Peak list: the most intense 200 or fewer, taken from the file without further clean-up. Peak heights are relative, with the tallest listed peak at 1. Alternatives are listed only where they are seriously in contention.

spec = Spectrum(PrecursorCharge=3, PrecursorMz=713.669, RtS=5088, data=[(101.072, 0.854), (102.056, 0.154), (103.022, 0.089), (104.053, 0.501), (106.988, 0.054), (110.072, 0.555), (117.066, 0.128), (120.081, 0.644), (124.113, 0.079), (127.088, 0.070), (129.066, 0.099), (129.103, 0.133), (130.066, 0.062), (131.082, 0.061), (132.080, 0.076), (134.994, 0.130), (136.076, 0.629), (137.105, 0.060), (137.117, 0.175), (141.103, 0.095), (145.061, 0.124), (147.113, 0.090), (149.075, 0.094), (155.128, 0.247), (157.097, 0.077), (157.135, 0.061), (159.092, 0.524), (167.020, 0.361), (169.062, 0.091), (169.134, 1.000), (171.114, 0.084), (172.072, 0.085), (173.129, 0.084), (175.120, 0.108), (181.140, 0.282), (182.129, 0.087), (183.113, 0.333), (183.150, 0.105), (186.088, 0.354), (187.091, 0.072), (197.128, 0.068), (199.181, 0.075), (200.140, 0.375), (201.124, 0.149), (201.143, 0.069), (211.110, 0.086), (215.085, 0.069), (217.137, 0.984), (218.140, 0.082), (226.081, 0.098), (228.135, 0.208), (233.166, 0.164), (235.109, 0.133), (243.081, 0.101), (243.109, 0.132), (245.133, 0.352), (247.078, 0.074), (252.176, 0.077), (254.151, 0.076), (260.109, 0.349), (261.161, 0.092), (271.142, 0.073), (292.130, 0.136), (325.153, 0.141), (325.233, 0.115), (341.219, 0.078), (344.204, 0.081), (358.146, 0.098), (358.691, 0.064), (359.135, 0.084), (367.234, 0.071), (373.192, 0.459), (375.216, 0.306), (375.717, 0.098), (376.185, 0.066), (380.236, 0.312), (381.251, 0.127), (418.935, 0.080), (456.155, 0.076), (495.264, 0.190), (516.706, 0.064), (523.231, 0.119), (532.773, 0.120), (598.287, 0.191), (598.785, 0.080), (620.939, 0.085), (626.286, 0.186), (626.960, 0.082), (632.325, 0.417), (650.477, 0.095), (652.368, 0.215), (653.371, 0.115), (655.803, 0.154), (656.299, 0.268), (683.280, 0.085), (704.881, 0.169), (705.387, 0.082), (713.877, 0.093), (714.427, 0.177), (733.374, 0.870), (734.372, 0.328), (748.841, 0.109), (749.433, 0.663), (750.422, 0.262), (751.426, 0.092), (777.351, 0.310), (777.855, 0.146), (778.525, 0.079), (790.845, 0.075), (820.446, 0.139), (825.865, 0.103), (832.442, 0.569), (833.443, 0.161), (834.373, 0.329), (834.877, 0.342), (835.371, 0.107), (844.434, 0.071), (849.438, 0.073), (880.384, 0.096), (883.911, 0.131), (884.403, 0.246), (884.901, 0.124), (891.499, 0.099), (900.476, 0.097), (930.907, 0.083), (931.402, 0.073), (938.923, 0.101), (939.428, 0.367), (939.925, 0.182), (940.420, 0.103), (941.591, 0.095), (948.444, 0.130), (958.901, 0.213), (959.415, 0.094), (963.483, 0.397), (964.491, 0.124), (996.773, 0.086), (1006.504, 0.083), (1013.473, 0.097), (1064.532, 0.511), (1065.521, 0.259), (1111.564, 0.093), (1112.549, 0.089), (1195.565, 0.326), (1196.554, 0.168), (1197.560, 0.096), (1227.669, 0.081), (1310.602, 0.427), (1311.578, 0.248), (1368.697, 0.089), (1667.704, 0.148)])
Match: IMQVNGWDMTMVTHDQAR(+6.02)
Estimated confidence: near certain
Mods: a heavy SILAC label on R18
Elemental formula: C83[13C]6H141N27O28S3
Theoretical neutral mass: 2137.9803 Da
Intensity explained: 50%
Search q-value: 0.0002
Source protein: Tax1-binding protein 3 (TAX1BP3, O14907)
Location: 77-94
Protein's organism: Homo sapiens
Measured neutral mass: 2137.985 Da
Residues the ladder does not order: none
Fragment ions: a2 = 217.137, y6 = 733.374, Q immonium = 101.072, y7 = 832.442, H immonium = 110.072, W immonium = 159.092, y9 = 1064.532, M immonium = 104.053, b3 = 373.192, y11 = 1310.602, y5 = 632.325, y8 = 963.483, QV-28 internal = 200.140, y16-17^2 = 939.428, b2 = 245.133, MQ internal = 260.109, y14^2+i = 834.877, VT-18 internal = 183.113, y14^2 = 834.373, y6+i = 734.372, y10 = 1195.565, y3 = 380.236, y13^2 = 777.351, y1 = 181.140, QV internal = 228.135, y10^2 = 598.287, y4 = 495.264, y16-17^2+i = 939.925, y7+i = 833.443, y11^2 = 655.803, VT internal = 201.124, y13^2+i = 777.855, y15^2 = 883.911, y8+i = 964.491, y9^2 = 532.773, y12^2 = 748.841, y14^2+2i = 835.371, y16-17^2+2i = 940.420, y14-17^2 = 825.865, y16-18^2 = 938.923, y17^2 = 1013.473, b15^2 = 880.384, NG internal = 172.072, VT-28 internal = 173.129, GWD internal = 359.135, a2+i = 218.140, y10^2+i = 598.785, y2 = 252.176, VNG internal = 271.142, QV-28 internal+i = 201.143

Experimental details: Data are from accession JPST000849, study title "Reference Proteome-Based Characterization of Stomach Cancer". Biological source: Homo sapiens. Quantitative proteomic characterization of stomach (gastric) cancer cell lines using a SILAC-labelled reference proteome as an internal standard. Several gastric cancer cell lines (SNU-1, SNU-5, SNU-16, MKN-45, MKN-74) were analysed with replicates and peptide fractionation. The sample: strain: SNU-16; material: cells; health: stomach cancer; fraction: fraction 6. Digestion of the proteins employed trypsin. Instrument used: Q Exactive. Fragmentation used: HCD.